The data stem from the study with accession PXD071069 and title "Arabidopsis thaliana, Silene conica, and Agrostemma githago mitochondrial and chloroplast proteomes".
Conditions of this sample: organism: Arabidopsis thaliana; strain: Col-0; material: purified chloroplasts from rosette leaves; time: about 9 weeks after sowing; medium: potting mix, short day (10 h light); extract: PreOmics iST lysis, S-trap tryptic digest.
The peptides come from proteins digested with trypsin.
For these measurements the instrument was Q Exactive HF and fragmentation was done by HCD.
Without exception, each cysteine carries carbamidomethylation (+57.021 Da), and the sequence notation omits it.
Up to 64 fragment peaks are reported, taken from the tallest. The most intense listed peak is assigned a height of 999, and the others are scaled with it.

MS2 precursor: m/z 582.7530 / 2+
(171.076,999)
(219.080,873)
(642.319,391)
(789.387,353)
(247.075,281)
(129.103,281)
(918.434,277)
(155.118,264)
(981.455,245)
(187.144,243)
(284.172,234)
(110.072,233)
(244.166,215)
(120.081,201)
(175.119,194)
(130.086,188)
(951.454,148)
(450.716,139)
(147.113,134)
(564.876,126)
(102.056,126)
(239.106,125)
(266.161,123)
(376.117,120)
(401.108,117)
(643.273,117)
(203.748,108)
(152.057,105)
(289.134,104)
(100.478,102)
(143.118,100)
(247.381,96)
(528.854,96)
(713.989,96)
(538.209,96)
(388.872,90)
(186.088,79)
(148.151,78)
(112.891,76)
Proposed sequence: DMEFTEQHK
Reliability: 99%
Runners-up: none found
Elemental formula: C49H73N13O18S; Theoretical neutral mass: 1163.4917 Da; Mass error: -0.2 ppm; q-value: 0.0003; Stretches of unproven order: D1-M2, T5-Q7
What each peak is:
(171.076,999) "?"
(219.080,873) "a2"
(642.319,391) "y5"
(789.387,353) "y6"
(247.075,281) "b2"
(129.103,281) "y1-H2O"
(918.434,277) "y7"
(155.118,264) "?"
(981.455,245) "?"
(187.144,243) "?"
(284.172,234) "y2"
(110.072,233) "immonium H"
(244.166,215) "?"
(120.081,201) "immonium F"
(175.119,194) "?"
(130.086,188) "y1-NH3"
(951.454,148) "?"
(450.716,139) "y7-H2O(2+)"
(147.113,134) "y1"
(564.876,126) "?"
(102.056,126) "immonium E"
(239.106,125) "?"
(266.161,123) "y2-H2O"
(376.117,120) "b3"
(401.108,117) "?"
(643.273,117) "?"
(203.748,108) "?"
(152.057,105) "?"
(289.134,104) "?"
(100.478,102) "?"
(143.118,100) "?"
(247.381,96) "?"
(528.854,96) "?"
(713.989,96) "?"
(538.209,96) "?"
(388.872,90) "?"
(186.088,79) "?"
(148.151,78) "?"
(112.891,76) "?"